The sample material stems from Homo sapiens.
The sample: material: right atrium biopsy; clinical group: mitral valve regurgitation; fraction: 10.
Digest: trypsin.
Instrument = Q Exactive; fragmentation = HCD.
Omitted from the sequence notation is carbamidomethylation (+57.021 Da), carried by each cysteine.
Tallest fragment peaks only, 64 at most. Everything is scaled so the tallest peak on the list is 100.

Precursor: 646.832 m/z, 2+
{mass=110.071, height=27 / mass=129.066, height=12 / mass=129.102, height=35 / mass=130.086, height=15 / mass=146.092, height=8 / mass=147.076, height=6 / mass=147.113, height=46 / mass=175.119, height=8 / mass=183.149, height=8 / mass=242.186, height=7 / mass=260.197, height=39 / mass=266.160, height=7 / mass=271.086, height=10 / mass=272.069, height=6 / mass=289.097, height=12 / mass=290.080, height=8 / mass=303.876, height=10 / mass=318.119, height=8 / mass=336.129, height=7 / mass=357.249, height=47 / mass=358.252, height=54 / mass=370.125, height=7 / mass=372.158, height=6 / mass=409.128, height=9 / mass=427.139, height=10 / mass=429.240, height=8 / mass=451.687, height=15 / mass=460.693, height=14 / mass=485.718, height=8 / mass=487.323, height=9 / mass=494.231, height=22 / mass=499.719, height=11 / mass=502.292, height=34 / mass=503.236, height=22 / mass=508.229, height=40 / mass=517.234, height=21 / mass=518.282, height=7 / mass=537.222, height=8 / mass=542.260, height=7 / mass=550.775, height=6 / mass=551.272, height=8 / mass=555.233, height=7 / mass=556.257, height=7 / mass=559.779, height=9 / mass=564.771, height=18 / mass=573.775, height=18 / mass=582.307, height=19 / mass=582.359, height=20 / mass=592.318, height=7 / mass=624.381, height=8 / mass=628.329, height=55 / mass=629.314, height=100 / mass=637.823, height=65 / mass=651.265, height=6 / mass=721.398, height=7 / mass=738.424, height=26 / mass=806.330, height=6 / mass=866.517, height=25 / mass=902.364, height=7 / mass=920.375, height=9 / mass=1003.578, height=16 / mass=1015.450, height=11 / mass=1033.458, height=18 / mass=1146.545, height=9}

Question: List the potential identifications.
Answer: ECHKNHNILK
Match probability: 0.99
Alternatives: none

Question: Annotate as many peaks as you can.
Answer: 110.07 (immonium H); 129.10 (y1-H2O); 130.09 (y1-NH3); 147.11 (y1); 242.19 (y2-H2O); 260.20 (y2); 266.16 (internal-HK); 272.07 (b2-H2O); 290.08 (b2); 409.13 (b3-H2O); 427.14 (b3); 451.69 (b7-H2O 2+); 460.69 (b7 2+); 487.32 (y4); 502.29 (y8 2+); 508.23 (b8-H2O 2+); 517.23 (b8 2+); 537.22 (b4-H2O); 555.23 (b4); 564.77 (b9-H2O 2+); 573.78 (b9 2+); 582.31 (y9 2+); 624.38 (y5); 637.82 (precursor-H2O 2+); 651.27 (b5-H2O); 721.40 (y6-NH3); 738.42 (y6); 806.33 (b6); 866.52 (y7); 902.36 (b7-H2O); 920.38 (b7); 1003.58 (y8); 1015.45 (b8-H2O); 1033.46 (b8); 1146.55 (b9)

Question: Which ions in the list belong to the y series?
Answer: y1, y2, y4, y5, y6, y7, y8 and y9.

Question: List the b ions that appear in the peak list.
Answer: b2, b3, b4, b6, b7, b8 and b9.

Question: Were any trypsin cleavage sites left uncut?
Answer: No cut occurred after K4, so the count is 1.

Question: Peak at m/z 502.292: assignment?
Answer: The annotation at m/z 502.292 is y8 2+, which stands for the last 8 residues (HKNHNILK), charge 2+.